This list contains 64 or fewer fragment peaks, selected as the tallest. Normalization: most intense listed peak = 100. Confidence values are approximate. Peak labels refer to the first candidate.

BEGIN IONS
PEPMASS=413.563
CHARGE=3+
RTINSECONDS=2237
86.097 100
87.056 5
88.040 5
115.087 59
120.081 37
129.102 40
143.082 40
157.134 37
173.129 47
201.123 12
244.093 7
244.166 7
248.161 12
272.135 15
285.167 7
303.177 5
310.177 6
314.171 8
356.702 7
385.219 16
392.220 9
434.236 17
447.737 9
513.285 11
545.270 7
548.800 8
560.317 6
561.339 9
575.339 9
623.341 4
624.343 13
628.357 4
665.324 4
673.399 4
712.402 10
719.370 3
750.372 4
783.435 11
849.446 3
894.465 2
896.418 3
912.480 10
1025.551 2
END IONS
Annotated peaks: {"248.161": "y_2", "575.339": "y_5", "712.402": "y_6", "356.702": "y_6^2+", "783.435": "y_7", "392.220": "y_7^2+", "912.480": "y_8", "1025.551": "y_9", "513.285": "y_9^2+", "548.800": "y_10^2+", "143.082": "b_2", "129.102": "y_1-18", "894.465": "y_8-18", "447.737": "y_8-18^2+", "115.087": "a_2", "173.129": "VT-28 internal", "201.123": "VT internal", "314.171": "ALE internal", "86.097": "imm L/I", "88.040": "imm D"}
Leading candidate: AAALEAHLDVTK [0.99]
PTMs: none
Share of listed intensity explained: 65%
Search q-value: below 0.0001
Source protein: Nuclear speckle splicing regulatory protein 1 (Nsrp1, Q5NCR9)
Position in protein: 164-175
Organism: Mus musculus
Neutral mass: 1237.667 Da
Stretches of unproven order: L8-V10, T11-K12

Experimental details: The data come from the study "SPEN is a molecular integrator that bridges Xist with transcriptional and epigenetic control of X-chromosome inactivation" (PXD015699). Biological source: Mus musculus. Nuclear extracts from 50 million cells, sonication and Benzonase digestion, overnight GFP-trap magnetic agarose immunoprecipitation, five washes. Experimental condition: material: nuclear extract; extract: GFP-trap immunoprecipitate. Protease: trypsin. Spectra from Q Exactive HF-X, fragmentation method HCD.